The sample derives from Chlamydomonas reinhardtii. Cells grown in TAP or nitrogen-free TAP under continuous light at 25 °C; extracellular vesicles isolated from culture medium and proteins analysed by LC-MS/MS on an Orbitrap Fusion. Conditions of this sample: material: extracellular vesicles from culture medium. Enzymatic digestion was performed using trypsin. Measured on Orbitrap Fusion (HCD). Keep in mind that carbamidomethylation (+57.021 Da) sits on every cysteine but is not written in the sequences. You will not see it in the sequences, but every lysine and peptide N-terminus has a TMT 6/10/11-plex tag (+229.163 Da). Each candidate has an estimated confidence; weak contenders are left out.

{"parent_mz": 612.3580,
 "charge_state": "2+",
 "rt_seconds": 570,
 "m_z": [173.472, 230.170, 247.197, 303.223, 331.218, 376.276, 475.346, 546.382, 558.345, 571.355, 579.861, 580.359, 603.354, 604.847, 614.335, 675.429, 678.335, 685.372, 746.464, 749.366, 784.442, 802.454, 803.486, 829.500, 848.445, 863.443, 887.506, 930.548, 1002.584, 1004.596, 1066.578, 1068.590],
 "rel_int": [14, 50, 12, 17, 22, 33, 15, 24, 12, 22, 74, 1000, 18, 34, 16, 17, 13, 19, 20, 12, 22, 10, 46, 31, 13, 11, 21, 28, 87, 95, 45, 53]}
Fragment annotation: 230.170 = tag ion; 303.223 = a1; 331.218 = b1; 376.276 = y1; 475.346 = y2; 546.382 = y3; 580.359 = prec-CH4SO 2+; 603.354 = prec-H2O 2+; 614.335 = b4-CH4SO; 675.429 = y4; 678.335 = b4; 685.372 = b5-CH4SO; 746.464 = y5; 749.366 = b5; 784.442 = b6-CH4SO; 829.500 = y6-CH4SO; 848.445 = b6
Rank 1: TM[Oxidation]AEAVK
Posterior probability: 90%
Close rivals: none found
PTMs: oxidation on M2
Calculated mass: 1222.6997 Da
Precursor error: +1.4 ppm
Explained intensity: 70%
Precursor neutral mass: 1222.701 Da